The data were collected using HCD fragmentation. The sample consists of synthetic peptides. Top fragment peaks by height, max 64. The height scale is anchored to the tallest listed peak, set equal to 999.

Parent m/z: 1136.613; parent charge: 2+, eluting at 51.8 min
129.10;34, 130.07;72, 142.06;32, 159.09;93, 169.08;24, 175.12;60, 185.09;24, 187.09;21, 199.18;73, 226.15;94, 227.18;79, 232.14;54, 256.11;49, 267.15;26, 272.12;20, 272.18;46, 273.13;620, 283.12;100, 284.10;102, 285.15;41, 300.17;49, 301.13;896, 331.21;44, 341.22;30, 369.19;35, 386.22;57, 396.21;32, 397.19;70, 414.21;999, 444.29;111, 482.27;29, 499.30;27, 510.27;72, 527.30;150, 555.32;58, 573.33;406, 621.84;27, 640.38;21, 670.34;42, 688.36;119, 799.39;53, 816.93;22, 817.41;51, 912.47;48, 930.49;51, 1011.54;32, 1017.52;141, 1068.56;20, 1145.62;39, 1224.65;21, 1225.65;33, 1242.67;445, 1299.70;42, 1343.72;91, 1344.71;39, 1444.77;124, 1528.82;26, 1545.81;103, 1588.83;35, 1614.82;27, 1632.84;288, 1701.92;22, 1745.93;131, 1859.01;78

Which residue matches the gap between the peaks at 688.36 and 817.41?
The residue matching the gap of 129.05 is glutamate (E), residue mass 129.04.

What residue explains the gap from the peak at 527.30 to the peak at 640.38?
The separation is 113.08, consistent with leucine or isoleucine (L/I) at residue mass 113.08.

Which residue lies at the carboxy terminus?
Arginine (R)

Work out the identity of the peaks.
175.12: y1, 232.14: y2, 331.21: y3, 444.29: y4, 573.33: y5, 688.36: y6, 817.41: y7, 930.49: y8, 1017.52: y9, 1145.62: y10, 1242.67: y11, 621.84: y11^2, 1343.72: y12, 1444.77: y13, 1545.81: y14, 1632.84: y15, 816.93: y15^2, 1745.93: y16, 1859.01: y17, 301.13: b2, 414.21: b3, 527.30: b4, 640.38: b5, 555.32: y5-18, 799.39: y7-18, 1224.65: y11-18, 1225.65: y11-17, 1614.82: y15-18, 283.12: b2-18, 284.10: b2-17, 396.21: b3-18, 397.19: b3-17, 510.27: b4-17, 912.47: b8-17, 273.13: a2, 386.22: a3, 499.30: a4, 199.18: IL-28 internal, 226.15: PK internal, 227.18: IL internal, 272.18: WI-28 internal, 300.17: WI internal, 670.34: PKSLED internal, 159.09: imm. W

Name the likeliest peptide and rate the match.
NWILISTTTPKSLEDEIVGR
Confidence in the match: 99%

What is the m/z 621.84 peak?
The ion y11^2 gives the peak at m/z 621.84; it corresponds to the last 11 residues (PKSLEDEIVGR), charge 2+.

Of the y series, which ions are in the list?
y1, y2, y3, y4, y5, y6, y7, y8, y9, y10, y11, y12, y13, y14, y15, y16 and y17.

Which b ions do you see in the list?
b2, b3, b4 and b5.